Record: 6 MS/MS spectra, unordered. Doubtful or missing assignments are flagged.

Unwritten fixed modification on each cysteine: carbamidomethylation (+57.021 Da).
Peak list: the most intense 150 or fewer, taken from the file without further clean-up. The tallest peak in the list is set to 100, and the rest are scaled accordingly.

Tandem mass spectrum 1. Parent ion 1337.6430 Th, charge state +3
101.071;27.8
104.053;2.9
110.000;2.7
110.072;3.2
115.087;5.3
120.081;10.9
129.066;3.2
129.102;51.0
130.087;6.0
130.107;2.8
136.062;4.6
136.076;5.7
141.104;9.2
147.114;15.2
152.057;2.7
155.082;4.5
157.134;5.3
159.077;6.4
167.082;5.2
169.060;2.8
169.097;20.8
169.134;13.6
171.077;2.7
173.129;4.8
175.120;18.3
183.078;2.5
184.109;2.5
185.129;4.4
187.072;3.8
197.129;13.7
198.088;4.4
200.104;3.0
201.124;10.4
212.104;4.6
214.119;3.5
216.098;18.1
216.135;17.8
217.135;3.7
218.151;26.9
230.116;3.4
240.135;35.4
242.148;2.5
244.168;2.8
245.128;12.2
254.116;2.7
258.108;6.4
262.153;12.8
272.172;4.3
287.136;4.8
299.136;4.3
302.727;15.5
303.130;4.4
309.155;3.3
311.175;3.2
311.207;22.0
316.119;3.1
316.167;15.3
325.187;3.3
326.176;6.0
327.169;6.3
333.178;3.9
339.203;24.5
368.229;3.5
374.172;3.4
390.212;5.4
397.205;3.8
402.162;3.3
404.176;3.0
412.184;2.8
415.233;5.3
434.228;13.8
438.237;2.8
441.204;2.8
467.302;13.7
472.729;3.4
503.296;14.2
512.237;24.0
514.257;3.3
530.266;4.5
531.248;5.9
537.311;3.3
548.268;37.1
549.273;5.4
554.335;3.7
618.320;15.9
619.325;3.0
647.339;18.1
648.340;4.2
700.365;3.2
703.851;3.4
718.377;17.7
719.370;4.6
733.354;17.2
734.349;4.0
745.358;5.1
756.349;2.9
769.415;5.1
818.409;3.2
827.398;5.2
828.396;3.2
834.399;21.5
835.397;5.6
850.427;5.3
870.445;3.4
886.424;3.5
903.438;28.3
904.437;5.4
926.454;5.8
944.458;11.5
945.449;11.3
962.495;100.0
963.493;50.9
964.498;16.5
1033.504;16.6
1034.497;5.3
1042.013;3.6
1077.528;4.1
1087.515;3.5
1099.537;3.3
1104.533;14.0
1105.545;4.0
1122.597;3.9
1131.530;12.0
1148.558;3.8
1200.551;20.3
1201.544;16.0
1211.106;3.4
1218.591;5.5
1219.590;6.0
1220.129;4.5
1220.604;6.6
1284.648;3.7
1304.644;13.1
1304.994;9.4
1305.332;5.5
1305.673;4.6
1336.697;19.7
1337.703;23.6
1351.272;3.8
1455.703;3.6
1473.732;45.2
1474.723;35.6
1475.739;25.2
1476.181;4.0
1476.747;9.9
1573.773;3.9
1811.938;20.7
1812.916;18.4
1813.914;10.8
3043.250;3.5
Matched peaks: 101.07 imm Q | 104.05 imm M | 120.08 imm F | 129.10 y1-18 | 130.09 y1-17 | 130.11 y1-18 isotope | 147.11 y1 | 159.08 b2 | 201.12 y2-17 | 218.15 y2 | 240.14 internal PAA | 287.14 b3 | 303.13 internal TSN | 316.17 internal PFA | 333.18 y3 | 339.20 internal PAAV | 368.23 internal KPAA | 374.17 b4 | 402.16 internal NTDA | 415.23 internal PFAV | 434.23 y4 | 512.24 internal PVEAD | 530.27 y5-18 | 531.25 y5-17 | 548.27 y5 | 549.27 y5 isotope | 647.34 y6 | 648.34 y6 isotope | 700.37 y7-18 | 718.38 y7 | 903.44 b9 | 904.44 b9 isotope | 962.50 y9 | 963.49 y9 isotope | 964.50 y9 2nd isotope | 1077.53 y10 | 1131.53 b11 | 1148.56 y11 | 1200.55 b12-98 | 1201.54 b12-98 isotope | 1220.13 y24-17^2 | 1455.70 y14-18 | 1473.73 y14 | 1474.72 y14 isotope | 1475.74 y14 2nd isotope | 1476.75 y14 3rd isotope | 1811.94 y18 | 1812.92 y36-98^2
Match: TGQSATSNRPMS(+79.97)PASITSQSKPAAVPVEADPFAVNTDAK isolated at M+2 - 65%; else TGQSATSNRPMSPASITSQS(+79.97)KPAAVPVEADPFAVNTDAK isolated at M+2 - 5%; else TGQSATSNRPMSPASITS(+79.97)QSKPAAVPVEADPFAVNTDAK isolated at M+2 - 5%; else TGQSATSNRPMSPAS(+79.97)ITSQSKPAAVPVEADPFAVNTDAK isolated at M+2 - 5%
Localization is not certain.
Precursor neutral mass: 4009.907 Da (M+2 peak)

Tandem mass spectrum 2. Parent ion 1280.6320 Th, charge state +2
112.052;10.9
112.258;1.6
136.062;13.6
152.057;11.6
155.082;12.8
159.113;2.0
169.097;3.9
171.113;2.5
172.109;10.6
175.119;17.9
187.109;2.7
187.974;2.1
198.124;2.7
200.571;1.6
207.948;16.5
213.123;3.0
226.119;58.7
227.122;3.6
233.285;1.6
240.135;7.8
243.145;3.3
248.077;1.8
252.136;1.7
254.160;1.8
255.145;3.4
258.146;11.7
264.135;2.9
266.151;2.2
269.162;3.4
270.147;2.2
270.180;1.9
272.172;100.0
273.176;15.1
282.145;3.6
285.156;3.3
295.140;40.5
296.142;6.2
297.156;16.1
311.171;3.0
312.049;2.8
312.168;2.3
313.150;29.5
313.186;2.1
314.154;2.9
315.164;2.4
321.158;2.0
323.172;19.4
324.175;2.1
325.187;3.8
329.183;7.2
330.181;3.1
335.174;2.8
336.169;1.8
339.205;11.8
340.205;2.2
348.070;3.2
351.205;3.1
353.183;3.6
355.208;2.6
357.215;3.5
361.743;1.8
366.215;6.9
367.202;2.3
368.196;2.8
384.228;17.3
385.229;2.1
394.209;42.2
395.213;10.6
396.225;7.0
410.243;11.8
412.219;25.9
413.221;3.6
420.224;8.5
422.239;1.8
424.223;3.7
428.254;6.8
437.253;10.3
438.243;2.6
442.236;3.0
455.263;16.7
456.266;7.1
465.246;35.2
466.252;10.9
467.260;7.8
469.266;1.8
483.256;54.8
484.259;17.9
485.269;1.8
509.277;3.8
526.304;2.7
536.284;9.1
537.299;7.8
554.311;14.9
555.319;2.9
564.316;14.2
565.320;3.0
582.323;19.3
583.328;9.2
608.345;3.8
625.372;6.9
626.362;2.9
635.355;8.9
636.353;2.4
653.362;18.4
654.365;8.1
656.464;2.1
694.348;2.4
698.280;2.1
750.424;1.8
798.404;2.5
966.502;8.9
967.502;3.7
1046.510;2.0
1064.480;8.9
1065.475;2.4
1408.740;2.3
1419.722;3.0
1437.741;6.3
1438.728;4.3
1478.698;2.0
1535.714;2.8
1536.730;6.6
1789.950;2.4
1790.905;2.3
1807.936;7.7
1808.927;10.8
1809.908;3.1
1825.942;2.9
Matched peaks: 155.08 b2 | 159.11 internal SV-28 | 169.10 internal AP | 171.11 internal VA | 175.12 y1 | 187.11 internal SV | 198.12 a3 | 226.12 b3 | 227.12 b3 isotope | 240.14 internal APA | 252.14 internal APT-18 | 254.16 y2-18 | 255.15 y2-17 | 258.15 internal ASV | 266.15 internal PAP | 270.15 internal APT | 270.18 internal VAV | 272.17 y2 | 273.18 y2 isotope | 285.16 a4 | 295.14 b4-18 | 296.14 b4-18 isotope | 313.15 b4 | 314.15 b4 isotope | 315.16 internal GASV | 329.18 internal ASVA | 339.21 internal AVAP | 340.21 internal AVAP isotope | 355.21 y3-98 | 357.22 internal SVAV | 394.21 b5-18 | 395.21 b5-18 isotope | 412.22 b5 | 413.22 b5 isotope | 442.24 y4-98 | 455.26 a6 | 456.27 a6 isotope | 465.25 b6-18 | 466.25 b6-18 isotope | 483.26 b6 | 484.26 b6 isotope | 564.32 b7-18 | 565.32 b7-18 isotope | 582.32 b7 | 583.33 b7 isotope | 635.36 b8-18 | 636.35 b8-18 isotope | 653.36 b8 | 654.37 b8 isotope | 698.28 y6 | 750.42 b9 | 798.40 y8-98 | 966.50 y10-98 | 967.50 y10-98 isotope | 1064.48 y10 | 1065.48 y10 isotope | 1437.74 y15-98 | 1535.71 y15 | 1536.73 y15 isotope | 1807.94 y19-98 | 1808.93 y19-98 isotope
Match: PGASVAVAPTTAPATTTPAPTSAST(+79.97)PR isolated at M+2 - 90%
Calculated mass: 2557.2425 Da
Precursor neutral mass: 2559.249 Da (M+2 peak)

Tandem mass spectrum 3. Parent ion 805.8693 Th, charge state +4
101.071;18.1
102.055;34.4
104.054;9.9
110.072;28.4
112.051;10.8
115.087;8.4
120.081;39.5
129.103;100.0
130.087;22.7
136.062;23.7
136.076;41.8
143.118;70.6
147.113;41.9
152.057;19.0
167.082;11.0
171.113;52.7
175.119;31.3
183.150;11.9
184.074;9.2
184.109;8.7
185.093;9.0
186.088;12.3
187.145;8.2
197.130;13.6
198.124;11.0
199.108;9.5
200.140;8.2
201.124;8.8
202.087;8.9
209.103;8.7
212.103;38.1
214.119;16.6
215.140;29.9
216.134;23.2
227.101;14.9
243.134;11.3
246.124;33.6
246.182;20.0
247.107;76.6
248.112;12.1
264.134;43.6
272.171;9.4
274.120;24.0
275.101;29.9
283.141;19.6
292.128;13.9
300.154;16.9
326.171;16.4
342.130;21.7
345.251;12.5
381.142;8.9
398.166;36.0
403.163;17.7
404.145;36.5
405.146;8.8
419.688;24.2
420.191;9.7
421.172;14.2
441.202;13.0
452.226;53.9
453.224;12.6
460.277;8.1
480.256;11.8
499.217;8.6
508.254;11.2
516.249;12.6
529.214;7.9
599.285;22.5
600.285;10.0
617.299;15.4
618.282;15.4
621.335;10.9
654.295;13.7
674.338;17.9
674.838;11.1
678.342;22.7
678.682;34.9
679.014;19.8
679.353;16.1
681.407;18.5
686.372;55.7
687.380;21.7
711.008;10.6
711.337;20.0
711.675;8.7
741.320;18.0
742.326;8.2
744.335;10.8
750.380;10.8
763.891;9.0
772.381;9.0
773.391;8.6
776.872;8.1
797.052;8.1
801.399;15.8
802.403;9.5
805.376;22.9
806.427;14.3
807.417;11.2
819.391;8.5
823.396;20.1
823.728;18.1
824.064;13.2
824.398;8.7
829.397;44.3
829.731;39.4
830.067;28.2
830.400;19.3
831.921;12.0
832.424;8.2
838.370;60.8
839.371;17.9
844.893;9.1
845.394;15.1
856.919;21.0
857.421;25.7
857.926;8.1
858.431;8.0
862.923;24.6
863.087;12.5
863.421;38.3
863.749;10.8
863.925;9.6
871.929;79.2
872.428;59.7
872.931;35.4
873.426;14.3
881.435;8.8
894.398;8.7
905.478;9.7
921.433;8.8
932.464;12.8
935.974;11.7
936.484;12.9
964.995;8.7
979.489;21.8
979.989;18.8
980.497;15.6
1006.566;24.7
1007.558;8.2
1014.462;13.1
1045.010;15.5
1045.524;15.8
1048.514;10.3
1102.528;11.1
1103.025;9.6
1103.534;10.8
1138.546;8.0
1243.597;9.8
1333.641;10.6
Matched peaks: 101.07 a1 | 102.06 imm E | 104.05 imm M | 136.08 imm Y | 175.12 y1 | 264.13 a2 | 274.12 b2-18 | 275.10 b2-17 | 283.14 internal PNA | 292.13 b2 | 398.17 internal PNAD | 403.16 b3-18 | 404.15 b3-17 | 405.15 internal ADMS | 419.69 y7^2 | 420.19 y7^2 isotope | 421.17 b3 | 452.23 y3 | 516.25 b4-18 | 617.30 b5-18 | 618.28 b5-17 | 741.32 y6 | 742.33 y6 isotope | 823.40 y15-98^2 | 838.37 y7 | 839.37 y7 isotope | 871.93 y16-98^2 | 872.43 y16-98^2 isotope | 872.93 y16-98^2 2nd isotope | 873.43 y16-98^2 3rd isotope | 935.97 y17-98^2 | 936.48 y17-98^2 isotope | 979.49 y18-98^2 | 979.99 y18-98^2 isotope | 980.50 y18-98^2 2nd isotope | 1014.46 b9-18 | 1045.01 y19-98^2 | 1048.51 y9 | 1102.53 y20-98^2 | 1103.03 y20-98^2 isotope | 1103.53 y20-98^2 2nd isotope | 1243.60 y23-98^2 | 1333.64 y12
Match: QYELTPNADMSKPSS(+79.97)RPTSPLPSSDYNR isolated at M+2 - 40%; else QYELTPNADMSKPS(+79.97)SRPTSPLPSSDYNR isolated at M+2 - 35%; else QYELTPNADMSKPSSRPTS(+79.97)PLPSSDYNR isolated at M+2 - 15%
Localization is not certain.
Precursor neutral mass: 3219.448 Da (M+2 peak)

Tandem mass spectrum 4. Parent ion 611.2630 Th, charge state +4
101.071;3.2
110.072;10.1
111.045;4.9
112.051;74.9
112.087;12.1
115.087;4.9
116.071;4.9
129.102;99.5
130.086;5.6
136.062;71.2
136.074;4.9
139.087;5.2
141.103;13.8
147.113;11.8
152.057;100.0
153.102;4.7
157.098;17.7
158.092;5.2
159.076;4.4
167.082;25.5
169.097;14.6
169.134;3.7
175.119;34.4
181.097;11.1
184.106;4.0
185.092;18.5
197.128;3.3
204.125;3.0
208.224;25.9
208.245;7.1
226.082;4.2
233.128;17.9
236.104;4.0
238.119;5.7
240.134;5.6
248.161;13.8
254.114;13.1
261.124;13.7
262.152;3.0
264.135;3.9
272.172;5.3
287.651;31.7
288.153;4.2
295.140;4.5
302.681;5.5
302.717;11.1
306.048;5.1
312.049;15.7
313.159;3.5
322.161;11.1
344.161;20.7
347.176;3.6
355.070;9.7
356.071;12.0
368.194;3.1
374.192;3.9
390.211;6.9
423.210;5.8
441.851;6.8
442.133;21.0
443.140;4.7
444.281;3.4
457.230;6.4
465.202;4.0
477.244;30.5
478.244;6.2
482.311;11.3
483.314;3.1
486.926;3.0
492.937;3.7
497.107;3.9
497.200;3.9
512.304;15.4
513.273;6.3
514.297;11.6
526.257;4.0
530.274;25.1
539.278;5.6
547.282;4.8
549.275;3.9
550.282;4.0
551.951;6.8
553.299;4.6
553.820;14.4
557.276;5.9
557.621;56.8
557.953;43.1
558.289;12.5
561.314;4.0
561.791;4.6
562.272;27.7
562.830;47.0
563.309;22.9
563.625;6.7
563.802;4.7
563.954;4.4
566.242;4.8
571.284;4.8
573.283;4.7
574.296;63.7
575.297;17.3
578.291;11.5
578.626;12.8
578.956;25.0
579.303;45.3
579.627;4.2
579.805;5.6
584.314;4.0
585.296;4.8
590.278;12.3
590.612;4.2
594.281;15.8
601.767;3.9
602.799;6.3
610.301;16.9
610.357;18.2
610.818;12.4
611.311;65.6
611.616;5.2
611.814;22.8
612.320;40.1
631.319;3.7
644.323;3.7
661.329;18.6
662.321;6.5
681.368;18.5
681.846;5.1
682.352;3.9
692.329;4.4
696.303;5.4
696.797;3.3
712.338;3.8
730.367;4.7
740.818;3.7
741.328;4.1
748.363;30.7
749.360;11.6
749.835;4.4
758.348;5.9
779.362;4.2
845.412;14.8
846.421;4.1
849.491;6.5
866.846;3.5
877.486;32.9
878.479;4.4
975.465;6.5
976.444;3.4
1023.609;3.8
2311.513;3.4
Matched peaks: 101.07 imm Q | 110.07 imm H | 112.09 imm R-17 | 136.07 imm Y | 158.09 y1-17 | 175.12 y1 | 233.13 a2 | 261.12 b2 | 262.15 y2 | 287.65 y5^2 | 288.15 y5^2 isotope | 322.16 y6-18^2 | 344.16 b3-98 | 390.21 y3 | 423.21 y8^2 | 442.13 b3 | 443.14 b3 isotope | 477.24 y4 | 478.24 y4 isotope | 574.30 y5 | 575.30 y5 isotope | 661.33 y6 | 748.36 y7 | 749.36 y7 isotope | 749.84 b14-98^2 | 845.41 y8 | 846.42 y8 isotope
Match: PYT(+79.97)PPSHRS(+79.97)PASSAPSSPSQSR isolated at M+1 - 55%; else PYT(+79.97)PPS(+79.97)HRSPASSAPSSPSQSR isolated at M+1 - 10%; else PYT(+79.97)PPSHRSPAS(+79.97)SAPSSPSQSR isolated at M+1 - 10%; else PYT(+79.97)PPSHRSPASS(+79.97)APSSPSQSR isolated at M+1 - 5%
Localization is not certain.
Precursor neutral mass: 2441.023 Da (M+1 peak)

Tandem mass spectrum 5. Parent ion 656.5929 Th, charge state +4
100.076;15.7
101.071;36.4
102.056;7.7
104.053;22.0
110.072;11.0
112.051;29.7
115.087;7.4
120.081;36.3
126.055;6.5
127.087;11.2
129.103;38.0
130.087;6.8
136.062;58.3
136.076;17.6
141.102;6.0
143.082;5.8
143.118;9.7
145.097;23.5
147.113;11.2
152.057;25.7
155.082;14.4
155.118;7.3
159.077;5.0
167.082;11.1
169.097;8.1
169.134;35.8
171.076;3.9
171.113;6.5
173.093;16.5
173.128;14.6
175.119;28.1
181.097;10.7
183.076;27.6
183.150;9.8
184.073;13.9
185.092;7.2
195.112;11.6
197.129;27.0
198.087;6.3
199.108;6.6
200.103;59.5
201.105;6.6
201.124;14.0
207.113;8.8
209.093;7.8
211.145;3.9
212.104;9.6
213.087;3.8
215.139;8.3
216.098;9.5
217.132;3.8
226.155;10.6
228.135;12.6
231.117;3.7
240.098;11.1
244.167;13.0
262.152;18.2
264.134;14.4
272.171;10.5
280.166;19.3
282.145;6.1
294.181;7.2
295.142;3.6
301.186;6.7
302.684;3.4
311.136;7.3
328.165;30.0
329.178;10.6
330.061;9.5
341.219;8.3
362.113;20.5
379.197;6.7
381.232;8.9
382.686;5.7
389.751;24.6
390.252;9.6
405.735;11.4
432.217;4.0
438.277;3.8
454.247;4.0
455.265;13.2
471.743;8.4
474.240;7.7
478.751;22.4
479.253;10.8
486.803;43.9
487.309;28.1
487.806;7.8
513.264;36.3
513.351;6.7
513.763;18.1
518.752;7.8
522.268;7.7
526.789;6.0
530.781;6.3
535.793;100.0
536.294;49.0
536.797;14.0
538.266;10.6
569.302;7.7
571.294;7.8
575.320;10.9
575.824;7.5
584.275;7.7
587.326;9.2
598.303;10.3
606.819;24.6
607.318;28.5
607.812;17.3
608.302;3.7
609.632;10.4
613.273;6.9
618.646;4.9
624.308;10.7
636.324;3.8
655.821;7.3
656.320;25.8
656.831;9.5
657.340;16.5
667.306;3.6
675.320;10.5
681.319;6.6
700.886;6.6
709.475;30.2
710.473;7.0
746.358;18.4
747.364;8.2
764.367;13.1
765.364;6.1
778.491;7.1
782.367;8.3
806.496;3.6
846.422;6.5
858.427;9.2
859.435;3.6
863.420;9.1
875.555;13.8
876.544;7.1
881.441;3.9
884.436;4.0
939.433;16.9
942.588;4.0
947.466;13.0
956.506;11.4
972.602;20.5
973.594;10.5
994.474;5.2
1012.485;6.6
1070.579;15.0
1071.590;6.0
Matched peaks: 101.07 imm Q | 104.05 imm M | 129.10 y1-18 | 130.09 y1-17 | 147.11 y1 | 183.08 b2-17 | 200.10 b2 | 201.11 b2 isotope | 226.16 y2-18 | 244.17 y2 | 264.13 internal PPS-18 | 282.15 internal PPS | 294.18 internal PVP | 311.14 b3-17 | 328.17 b3 | 362.11 internal PPS(+79.97) | 379.20 internal PPPS | 389.75 y7-98^2 | 390.25 y7-98^2 isotope | 438.28 y8-98^2 | 478.75 y8-17^2 | 479.25 y8-17^2 isotope | 486.80 y9-98^2 | 487.31 y9-98^2 isotope | 487.81 y9-98^2 2nd isotope | 513.35 y4 | 522.27 b5 | 526.79 y9-18^2 | 535.79 y9^2 | 536.29 y9^2 isotope | 536.80 y9^2 2nd isotope | 709.48 y6 | 710.47 y6 isotope | 778.49 y7-98 | 875.56 y8-98 | 956.51 y8-17 | 972.60 y9-98 | 1070.58 y9 | 1071.59 y9 isotope
Match: AQQPPPSSSQTVM(+15.99)PVPPS(+79.97)PVIRPK isolated at M+2 - 90%
Calculated mass: 2620.3084 Da
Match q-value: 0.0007
Precursor neutral mass: 2622.342 Da (M+2 peak)

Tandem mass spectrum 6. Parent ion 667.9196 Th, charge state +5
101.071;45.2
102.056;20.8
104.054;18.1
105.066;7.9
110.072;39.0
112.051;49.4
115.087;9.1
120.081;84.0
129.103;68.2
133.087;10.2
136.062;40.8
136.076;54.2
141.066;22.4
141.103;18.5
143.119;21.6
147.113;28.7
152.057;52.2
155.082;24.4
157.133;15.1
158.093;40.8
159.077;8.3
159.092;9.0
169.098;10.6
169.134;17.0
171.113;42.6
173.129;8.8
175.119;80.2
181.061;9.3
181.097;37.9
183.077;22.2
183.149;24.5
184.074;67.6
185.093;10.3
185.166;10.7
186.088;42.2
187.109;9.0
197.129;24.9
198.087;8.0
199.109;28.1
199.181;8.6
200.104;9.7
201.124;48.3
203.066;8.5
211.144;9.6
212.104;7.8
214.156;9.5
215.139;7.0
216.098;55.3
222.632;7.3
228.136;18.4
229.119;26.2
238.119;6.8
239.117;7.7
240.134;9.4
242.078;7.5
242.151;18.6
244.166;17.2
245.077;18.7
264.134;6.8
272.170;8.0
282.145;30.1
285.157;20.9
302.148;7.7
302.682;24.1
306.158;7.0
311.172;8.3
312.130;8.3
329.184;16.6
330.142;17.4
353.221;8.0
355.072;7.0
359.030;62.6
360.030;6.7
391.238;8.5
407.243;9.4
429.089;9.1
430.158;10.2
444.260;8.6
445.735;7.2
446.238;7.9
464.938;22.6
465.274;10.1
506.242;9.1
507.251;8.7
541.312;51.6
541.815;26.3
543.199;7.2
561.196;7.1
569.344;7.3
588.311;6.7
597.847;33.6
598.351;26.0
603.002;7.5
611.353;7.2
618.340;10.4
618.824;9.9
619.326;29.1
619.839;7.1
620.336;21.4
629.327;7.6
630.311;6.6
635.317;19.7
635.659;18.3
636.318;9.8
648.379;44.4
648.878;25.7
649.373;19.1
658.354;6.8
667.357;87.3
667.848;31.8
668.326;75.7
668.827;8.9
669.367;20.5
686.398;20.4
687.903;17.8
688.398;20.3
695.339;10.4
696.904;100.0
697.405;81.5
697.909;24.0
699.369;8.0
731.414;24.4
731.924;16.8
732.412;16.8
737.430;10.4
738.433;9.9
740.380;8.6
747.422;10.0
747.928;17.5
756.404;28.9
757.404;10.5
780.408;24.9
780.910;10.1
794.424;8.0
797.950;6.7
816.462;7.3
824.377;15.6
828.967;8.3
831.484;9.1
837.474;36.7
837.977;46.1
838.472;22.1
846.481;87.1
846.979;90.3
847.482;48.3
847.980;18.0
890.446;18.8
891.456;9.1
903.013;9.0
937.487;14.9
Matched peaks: 101.07 imm Q | 102.06 imm E | 104.05 imm M | 158.09 a2 | 175.12 y1 | 186.09 b2 | 430.16 b4 | 464.94 y13^3 | 465.27 y13^3 isotope | 541.31 y10^2 | 541.82 y10^2 isotope | 561.20 b5 | 597.85 y11^2 | 598.35 y11^2 isotope | 648.38 y12^2 | 648.88 y12^2 isotope | 687.90 y13-18^2 | 688.40 y13-17^2 | 696.90 y13^2 | 697.41 y13^2 isotope | 697.91 y13^2 2nd isotope | 737.43 y7 | 738.43 y7 isotope | 747.42 y14^2 | 747.93 y14^2 isotope | 797.95 y15^2 | 837.47 y16-18^2 | 837.98 y16-17^2 | 838.47 y16-17^2 isotope | 846.48 y16^2 | 846.98 y16^2 isotope | 847.48 y16^2 2nd isotope | 847.98 y16^2 3rd isotope | 903.01 y17^2
Match: NADEMGDSVSDLS(+79.97)QLPTTPTISTRPGPTPLR isolated at M+2 - 30%; else NADEMGDS(+79.97)VSDLSQLPTTPTISTRPGPTPLR isolated at M+2 - 30%; else NADEMGDSVS(+79.97)DLSQLPTTPTISTRPGPTPLR isolated at M+2 - 25%
Localization is not certain.
Precursor neutral mass: 3334.562 Da (M+2 peak)

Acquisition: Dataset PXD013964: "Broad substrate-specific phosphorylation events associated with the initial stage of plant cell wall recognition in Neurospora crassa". The material is from Neurospora crassa. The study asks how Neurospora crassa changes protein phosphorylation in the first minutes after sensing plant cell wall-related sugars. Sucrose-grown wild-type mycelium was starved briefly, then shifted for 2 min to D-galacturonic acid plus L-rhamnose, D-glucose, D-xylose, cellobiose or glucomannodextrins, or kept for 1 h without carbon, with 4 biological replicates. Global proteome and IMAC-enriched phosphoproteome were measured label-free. Cleaved with trypsin. These spectra were measured on Q Exactive.